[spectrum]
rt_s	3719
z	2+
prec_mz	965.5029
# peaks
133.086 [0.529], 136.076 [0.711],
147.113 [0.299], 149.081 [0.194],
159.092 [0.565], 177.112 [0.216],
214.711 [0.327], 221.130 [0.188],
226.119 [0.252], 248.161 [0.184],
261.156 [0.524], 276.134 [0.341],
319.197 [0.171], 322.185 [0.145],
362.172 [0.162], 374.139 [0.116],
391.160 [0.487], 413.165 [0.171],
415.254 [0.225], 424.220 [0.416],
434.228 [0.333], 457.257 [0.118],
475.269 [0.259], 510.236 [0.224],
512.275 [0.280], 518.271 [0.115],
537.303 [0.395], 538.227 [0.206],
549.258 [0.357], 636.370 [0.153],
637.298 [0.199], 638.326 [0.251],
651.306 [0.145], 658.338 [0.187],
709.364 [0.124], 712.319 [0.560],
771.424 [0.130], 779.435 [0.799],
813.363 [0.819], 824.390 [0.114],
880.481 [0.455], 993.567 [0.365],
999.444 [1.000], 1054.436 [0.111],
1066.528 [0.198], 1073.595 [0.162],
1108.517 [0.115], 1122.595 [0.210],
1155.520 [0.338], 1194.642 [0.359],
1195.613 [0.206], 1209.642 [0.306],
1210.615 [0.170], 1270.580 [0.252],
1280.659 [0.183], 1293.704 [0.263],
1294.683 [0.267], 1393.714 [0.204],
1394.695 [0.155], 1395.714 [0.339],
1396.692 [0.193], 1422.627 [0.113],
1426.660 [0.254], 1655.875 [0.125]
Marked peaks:
- 136.076: imm(Y)
- 147.113: y1
- 261.156: y2
- 276.134: b2
- 362.172: internal DFV
- 374.139: b3-NH3
- 391.160: b3
- 424.220: y3
- 510.236: a4
- 537.303: y4
- 538.227: b4
- 636.370: y5
- 637.298: b5
- 1066.528: y9
- 1108.517: b9
- 1194.642: y10
- 1293.704: y11
- 1393.714: b12
Putative IDs: {"FQDFVVKEDSVVLYNK": "99%"}
Molecular formula: C90H136N20O27
Error: +1.5 ppm
Intensity explained: 29%
Bonds covered: 12 of 15
From protein: Rhoptry neck protein 3 (PF3D7_1252100, Q8I4R5)
Position in protein: 703-718
Taxon: Plasmodium falciparum
Residues whose order the peaks leave open: F1-Q2, E8-D9, S10-V11

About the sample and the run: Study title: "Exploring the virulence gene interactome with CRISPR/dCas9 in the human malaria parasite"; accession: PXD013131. Sample origin: Plasmodium falciparum 3D7. Sample details: strain: 3D7. Enzyme: trypsin. Acquisition: HCD on Q Exactive HF-X.